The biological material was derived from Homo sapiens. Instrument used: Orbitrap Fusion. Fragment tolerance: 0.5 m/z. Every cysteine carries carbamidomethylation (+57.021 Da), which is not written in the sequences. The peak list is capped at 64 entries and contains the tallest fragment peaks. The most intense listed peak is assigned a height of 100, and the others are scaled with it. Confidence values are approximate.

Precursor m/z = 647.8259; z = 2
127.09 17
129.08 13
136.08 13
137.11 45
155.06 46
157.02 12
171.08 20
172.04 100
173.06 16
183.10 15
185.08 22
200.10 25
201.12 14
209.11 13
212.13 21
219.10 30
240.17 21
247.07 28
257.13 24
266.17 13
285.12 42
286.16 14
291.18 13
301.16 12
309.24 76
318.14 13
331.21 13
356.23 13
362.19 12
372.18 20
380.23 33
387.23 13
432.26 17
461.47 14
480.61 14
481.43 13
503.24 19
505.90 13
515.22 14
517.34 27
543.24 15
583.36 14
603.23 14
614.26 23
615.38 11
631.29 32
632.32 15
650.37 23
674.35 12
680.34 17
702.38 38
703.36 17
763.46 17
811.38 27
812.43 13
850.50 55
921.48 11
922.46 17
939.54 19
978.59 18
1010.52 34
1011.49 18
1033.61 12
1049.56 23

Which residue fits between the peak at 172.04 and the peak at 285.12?
A gap of 113.08 fits leucine or isoleucine (L/I), residue mass 113.08.

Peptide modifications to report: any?
Yes. Present: a heavy SILAC label on K12.

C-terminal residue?
K, that is, lysine.

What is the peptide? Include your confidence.
GNIAQMYHAPGK[Label:13C(6)15N(2)]
Confidence: 99%
Not ruled out: nothing close

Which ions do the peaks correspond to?
y2	212.13
y3	309.24
y4	380.23
y5	517.34
y6	680.34
y7	811.38
y8	939.54
y9	1010.52
y9^2+	505.90
b2	172.04
b3	285.12
b4	356.23
y1-18	137.11
y3-18	291.18
y4-18	362.19
y8-17	922.46
a3	257.13
y1 or b2-17	155.06
Y immonium	136.08
y7 13C	812.43
y9 13C	1011.49

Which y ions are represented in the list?
y2, y3, y4, y5, y6, y7, y8 and y9.